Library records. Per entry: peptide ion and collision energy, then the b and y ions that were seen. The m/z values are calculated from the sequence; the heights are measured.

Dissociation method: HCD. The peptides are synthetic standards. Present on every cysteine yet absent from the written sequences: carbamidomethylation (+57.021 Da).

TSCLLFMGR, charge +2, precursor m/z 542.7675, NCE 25
175.119	20	y1
189.087	280	b2
232.140	180	y2
349.118	190	b3
363.181	260	y3
448.728	649	y7++
462.202	230	b4
492.244	110	y8++
510.249	939	y4
575.286	160	b5
623.333	999	y5
722.354	40	b6
736.417	619	y6
896.448	639	y7
983.480	60	y8

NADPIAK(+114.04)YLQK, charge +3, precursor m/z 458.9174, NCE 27
147.113	270	y1
186.087	330	b2
275.171	170	y2
276.163	30	y4++
301.114	110	b3
388.255	210	y3
397.232	110	y5++
398.167	90	b4
432.751	170	y6++
489.293	60	y7++
511.251	50	b5
537.819	999	y8++
551.319	470	y4
582.288	40	b6
595.332	160	y9++
614.820	10	b10++
630.851	80	y10++
793.457	180	y5
824.426	10	b7
864.494	430	y6
977.578	80	y7
1074.631	20	y8

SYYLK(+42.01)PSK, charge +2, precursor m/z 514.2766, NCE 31
147.113	60	y1
234.145	90	y2
251.103	350	b2
331.198	999	y3
389.229	110	y6++
414.166	120	b3
470.761	10	y7++
501.303	500	y4
614.387	380	y5
777.451	939	y6
940.514	10	y7

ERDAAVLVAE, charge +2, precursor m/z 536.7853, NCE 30
148.060	350	y1
219.098	639	y2
318.166	50	y3
321.664	40	b6++
378.206	230	b7++
427.740	80	b8++
431.250	20	y4
543.252	50	b5
642.321	420	b6
755.405	999	b7
854.473	639	b8
925.510	150	b9

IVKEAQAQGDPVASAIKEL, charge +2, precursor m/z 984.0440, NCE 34
213.160	290	b2
341.255	100	b3
389.239	999	y3
470.297	539	b4
502.324	210	y4
541.334	300	b5
660.393	160	y6
669.393	270	b6
731.430	220	y7
740.430	210	b7
868.489	220	b8
877.968	160	y17++
927.551	879	y9
1040.537	739	b10
1099.599	180	y11
1227.658	130	y12
1236.658	190	b12
1298.695	220	y13
1307.695	110	b13
1465.765	120	b15
1497.791	100	y15
1626.833	100	y16

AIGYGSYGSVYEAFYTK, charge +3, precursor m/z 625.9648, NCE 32
147.113	79	y1
185.128	999	b2
242.150	315	b3
248.160	158	y2
405.213	79	b4
411.224	105	y3
461.221	105	y7++
462.235	79	b5
549.267	158	b6
558.292	210	y4
629.329	473	y5
712.330	79	b7
758.372	447	y6
769.352	79	b8
856.384	210	b9
921.435	894	y7
955.452	131	b10
1020.504	158	y8
1107.536	105	y9
1164.557	263	y10
1327.620	79	y11

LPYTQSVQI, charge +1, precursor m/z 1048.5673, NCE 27
211.144	160	b2
260.160	190	y2
359.229	70	y3
374.207	180	b3
446.261	30	y4
475.255	330	b4
574.320	170	y5
603.314	749	b5
675.367	180	y6
690.346	619	b6
789.414	999	b7
838.430	40	y7
917.473	949	b8
935.483	390	y8

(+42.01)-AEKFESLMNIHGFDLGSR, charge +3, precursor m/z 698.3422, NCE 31
175.119	60	y1
243.098	30	b2
319.172	50	y3
371.193	70	b3
432.257	519	y4
444.720	569	y8++
501.262	120	y9++
518.261	170	b4
547.283	100	y5
558.283	80	y10++
603.297	20	b10++
623.803	130	y11++
647.304	110	b5
671.827	100	b11++
680.346	110	y12++
694.352	130	y6
700.337	50	b12++
723.862	310	y13++
734.336	60	b6
751.373	999	y7
788.383	370	y14++
831.385	110	b14++
847.420	120	b7
861.917	739	y15++
888.432	759	y8
925.965	110	y16++
978.460	50	b8
990.486	20	y17++
1001.516	110	y9
1092.503	100	b9
1115.559	130	y10
1205.587	80	b10
1246.600	70	y11
1446.716	20	y13